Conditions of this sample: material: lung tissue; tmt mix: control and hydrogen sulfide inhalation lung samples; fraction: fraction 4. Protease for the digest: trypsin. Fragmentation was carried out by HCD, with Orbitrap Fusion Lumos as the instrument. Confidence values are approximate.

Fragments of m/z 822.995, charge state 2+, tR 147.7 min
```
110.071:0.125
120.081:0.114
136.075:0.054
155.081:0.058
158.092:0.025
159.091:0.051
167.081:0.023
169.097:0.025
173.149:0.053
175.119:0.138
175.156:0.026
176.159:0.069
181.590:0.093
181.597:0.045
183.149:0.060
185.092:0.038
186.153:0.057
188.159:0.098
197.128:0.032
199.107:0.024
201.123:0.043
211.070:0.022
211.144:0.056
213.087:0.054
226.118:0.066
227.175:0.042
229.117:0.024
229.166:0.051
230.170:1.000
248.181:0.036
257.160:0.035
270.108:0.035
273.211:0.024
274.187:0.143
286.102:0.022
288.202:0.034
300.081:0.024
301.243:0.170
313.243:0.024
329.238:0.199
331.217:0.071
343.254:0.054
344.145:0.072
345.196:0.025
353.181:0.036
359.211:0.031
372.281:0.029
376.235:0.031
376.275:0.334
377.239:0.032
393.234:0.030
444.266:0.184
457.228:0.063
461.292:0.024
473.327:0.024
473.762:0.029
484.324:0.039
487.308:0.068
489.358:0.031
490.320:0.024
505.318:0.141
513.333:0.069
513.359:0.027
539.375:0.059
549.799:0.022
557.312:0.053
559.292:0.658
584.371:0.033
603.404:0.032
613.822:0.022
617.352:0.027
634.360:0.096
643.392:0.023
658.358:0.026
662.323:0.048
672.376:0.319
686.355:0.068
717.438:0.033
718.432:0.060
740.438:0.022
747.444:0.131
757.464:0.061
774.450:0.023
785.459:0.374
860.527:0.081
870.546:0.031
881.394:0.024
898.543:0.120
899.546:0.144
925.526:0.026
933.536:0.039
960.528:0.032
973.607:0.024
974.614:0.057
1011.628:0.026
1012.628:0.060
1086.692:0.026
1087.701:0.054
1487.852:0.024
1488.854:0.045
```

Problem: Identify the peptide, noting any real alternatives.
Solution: [TMT6plex]-VDDLLIIEEK[TMT6plex], probability 0.99

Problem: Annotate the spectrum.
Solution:
230.17,whole tag
301.24,a1
329.24,b1
344.15,internal DDL
376.28,y1
444.27,b2
457.23,internal DDLL
487.31,y6^2
505.32,y2
559.29,b3
634.36,y3
672.38,b4
747.44,y4
757.46,a5
785.46,b5
860.53,y5
870.55,a6
898.54,b6
973.61,y6
1011.63,b7
1086.69,y7

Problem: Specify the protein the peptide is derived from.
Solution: Cytoplasmic dynein 1 heavy chain 1 (A0A480ITF4), residues 867 to 876; number of other genes with the same peptide: 15.

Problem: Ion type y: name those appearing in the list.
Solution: y1, y2, y3, y4, y5, y6 and y7.